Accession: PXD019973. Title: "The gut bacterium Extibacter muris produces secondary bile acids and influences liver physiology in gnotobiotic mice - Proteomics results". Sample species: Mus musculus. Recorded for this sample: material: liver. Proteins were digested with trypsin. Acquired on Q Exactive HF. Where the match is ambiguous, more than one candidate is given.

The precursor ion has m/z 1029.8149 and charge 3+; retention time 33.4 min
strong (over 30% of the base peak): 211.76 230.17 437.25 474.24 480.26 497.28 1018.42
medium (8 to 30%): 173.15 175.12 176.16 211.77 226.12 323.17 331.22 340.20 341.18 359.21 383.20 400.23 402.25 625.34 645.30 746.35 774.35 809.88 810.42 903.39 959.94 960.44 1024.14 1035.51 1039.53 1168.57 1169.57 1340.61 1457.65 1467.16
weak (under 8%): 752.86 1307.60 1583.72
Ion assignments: 175.12 y1, 226.12 int QP, 230.17 cleaved tag, 323.17 int QPP, 331.22 a1, 359.21 b1, 383.20 y3-NH3, 400.23 y3, 474.24 b2, 480.26 y4-NH3, 497.28 y4, 625.34 y5, 645.30 b4, 746.35 a5, 752.86 b9(2+), 774.35 b5, 809.88 b10(2+), 810.42 y7, 903.39 b6, 959.94 b13(2+), 960.44 b13(2+) isotope, 1018.42 b7, 1039.53 y9, 1168.57 y10, 1169.57 y10 isotope, 1340.61 y12
ID: [TMT6plex]-EDGNEEDK[TMT6plex]ENQGDETQGQQPPQR as its M+1 isotope (fair, 65%) or [TMT6plex]-EDGNEEDK[TMT6plex]ENQ[Deamidated]GDETQGQQPPQR (speculative, 15%) or [TMT6plex]-EDGNEEDK[TMT6plex]EN[Deamidated]QGDETQGQQPPQR (speculative, 10%)